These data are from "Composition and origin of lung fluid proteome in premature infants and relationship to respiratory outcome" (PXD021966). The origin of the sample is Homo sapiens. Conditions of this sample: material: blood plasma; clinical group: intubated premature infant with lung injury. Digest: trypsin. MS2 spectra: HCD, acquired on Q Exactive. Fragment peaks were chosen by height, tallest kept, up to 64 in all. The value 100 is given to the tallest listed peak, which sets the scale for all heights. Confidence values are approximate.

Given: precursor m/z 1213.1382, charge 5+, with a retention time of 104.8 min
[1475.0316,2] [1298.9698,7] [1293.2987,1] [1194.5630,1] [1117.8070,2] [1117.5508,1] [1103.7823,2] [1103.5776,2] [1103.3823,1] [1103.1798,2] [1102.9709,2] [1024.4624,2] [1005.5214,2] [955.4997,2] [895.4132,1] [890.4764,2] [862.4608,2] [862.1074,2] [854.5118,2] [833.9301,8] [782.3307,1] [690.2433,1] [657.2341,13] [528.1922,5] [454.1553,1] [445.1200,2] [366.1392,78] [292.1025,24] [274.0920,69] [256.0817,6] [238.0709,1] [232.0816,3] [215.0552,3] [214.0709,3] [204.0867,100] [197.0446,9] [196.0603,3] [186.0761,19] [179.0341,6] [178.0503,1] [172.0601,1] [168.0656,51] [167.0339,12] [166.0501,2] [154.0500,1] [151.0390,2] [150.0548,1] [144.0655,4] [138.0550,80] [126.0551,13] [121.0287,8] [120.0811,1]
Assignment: unassigned
Observed mass: 6060.655 Da